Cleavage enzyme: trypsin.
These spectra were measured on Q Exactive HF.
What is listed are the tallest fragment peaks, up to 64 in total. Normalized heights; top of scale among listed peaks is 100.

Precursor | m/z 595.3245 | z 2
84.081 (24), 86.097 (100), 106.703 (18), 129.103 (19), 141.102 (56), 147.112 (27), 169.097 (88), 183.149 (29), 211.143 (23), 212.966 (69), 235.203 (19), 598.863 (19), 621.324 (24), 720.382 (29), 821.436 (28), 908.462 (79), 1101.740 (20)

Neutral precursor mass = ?
Neutral mass: 1188.634 Da; formula: (m/z − 1.00728) × 2.

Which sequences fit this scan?
#1 APLSTVSANTTK: 0.99

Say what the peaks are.
84.081 (imm K-NH3); 86.097 (imm L/I); 129.103 (y1-H2O); 141.102 (a2); 147.112 (y1); 169.097 (b2); 183.149 (PL-CO internal); 211.143 (PL internal); 621.324 (y6); 720.382 (y7); 821.436 (y8); 908.462 (y9)

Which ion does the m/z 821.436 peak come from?
mz=821.436; ion=y8; description=the last 8 residues (TVSANTTK), charge 1+

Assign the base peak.
m/z 86.097, ion imm L/I, the immonium ion of leucine or isoleucine.